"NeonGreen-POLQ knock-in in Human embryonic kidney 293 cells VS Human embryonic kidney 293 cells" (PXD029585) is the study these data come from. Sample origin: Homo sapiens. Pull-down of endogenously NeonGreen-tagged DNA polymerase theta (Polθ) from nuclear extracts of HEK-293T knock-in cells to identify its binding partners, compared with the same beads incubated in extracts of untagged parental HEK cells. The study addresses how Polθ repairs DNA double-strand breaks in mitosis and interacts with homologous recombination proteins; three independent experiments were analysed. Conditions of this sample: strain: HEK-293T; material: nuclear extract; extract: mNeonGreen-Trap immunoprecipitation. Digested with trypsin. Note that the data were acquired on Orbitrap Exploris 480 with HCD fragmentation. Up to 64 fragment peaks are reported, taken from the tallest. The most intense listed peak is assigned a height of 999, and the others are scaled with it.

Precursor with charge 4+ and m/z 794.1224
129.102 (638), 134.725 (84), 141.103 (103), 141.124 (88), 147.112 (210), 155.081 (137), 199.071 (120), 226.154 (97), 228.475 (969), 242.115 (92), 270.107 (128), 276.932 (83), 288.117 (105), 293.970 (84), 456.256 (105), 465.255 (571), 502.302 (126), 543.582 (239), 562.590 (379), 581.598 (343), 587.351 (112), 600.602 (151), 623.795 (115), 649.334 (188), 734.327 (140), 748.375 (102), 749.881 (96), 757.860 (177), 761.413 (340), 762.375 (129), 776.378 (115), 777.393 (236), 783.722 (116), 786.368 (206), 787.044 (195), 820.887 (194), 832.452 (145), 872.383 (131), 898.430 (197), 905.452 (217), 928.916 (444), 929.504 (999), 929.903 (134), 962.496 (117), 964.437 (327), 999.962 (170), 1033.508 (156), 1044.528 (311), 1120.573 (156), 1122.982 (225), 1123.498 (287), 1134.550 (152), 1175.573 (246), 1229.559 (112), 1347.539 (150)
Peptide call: (ac)-SSAPEKQQPPHGGGGGGGGGGGAAMDPASSGPSKAK - fairly high, 90%
Modified residues: acetylation on the N-terminus
Calculated mass: 3172.4592 Da
Precursor error: +0.4 ppm
Share of listed intensity explained: 59%
Cleavages seen: 17 of 35
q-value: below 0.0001
Protein: Forkhead box protein F1 (FOXF1, Q12946)
Protein positions: 2-37
Measured neutral mass: 3172.460 Da
Residues whose order the peaks leave open: S1-A3, P4-Q8, P9-G16, G31-A35
Fragment matches: [(929.504, "y10"), (129.102, "y1-H2O"), (465.255, "y10²⁺"), (928.916, "b22²⁺"), (562.590, "b19³⁺"), (581.598, "b20³⁺"), (761.413, "y8"), (964.437, "b23²⁺"), (1044.528, "y11"), (1175.573, "y12"), (543.582, "b18³⁺"), (1122.982, "b26²⁺"), (147.112, "y1"), (786.368, "b17²⁺"), (898.430, "b8"), (757.860, "b16²⁺"), (999.962, "b24²⁺"), (600.602, "b21³⁺"), (832.452, "y9"), (155.081, "internal GP"), (270.107, "b3-H2O"), (199.071, "b2-H2O"), (587.351, "y6"), (456.256, "y10-H2O²⁺"), (288.117, "b3"), (242.115, "internal SGP")]